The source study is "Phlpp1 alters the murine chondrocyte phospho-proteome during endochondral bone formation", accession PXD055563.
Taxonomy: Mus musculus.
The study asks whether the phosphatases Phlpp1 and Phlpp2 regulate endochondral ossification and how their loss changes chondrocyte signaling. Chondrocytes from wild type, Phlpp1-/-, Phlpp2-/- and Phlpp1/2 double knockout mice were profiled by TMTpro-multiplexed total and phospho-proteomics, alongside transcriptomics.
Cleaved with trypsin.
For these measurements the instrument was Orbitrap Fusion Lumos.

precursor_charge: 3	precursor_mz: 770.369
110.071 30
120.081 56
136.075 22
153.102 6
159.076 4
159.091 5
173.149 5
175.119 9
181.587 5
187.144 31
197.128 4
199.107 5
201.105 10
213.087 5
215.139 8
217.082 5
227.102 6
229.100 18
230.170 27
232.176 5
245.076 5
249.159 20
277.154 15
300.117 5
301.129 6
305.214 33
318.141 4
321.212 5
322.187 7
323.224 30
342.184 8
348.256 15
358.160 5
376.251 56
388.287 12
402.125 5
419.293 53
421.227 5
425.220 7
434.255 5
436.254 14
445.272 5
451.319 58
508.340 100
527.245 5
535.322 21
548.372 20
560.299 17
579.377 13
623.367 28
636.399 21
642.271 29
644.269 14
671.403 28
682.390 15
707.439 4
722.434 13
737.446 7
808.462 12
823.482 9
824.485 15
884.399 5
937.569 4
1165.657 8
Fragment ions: y1 +K(+304.21) at 451.319, y2 +G at 508.340, y3 +Y at 671.403, y4 +H at 808.462, b1 +(+304.21)-A at 376.251, b2 +C(+47.98) at 527.245, b3 +D at 642.271, b5 +EL at 884.399, a1 at 348.256, int(DEL) at 358.160, immonium H at 110.071, immonium Y at 136.075, cleaved tag at 305.214
Candidate peptides:
1. (+304.21)-AC(+47.98)DELVEEMEHYGK(+304.21) - 0.90
Formula: C85[13C]14H155N19[15N]4O35S2
Matched intensity: 39%
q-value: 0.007
Source protein: Procollagen-lysine,2-oxoglutarate 5-dioxygenase 2 (Plod2, Q9R0B9)
Taxon: Mus musculus
Measured neutral mass: 2308.085 Da
Residues whose order the peaks leave open: E4-L5, V6-E10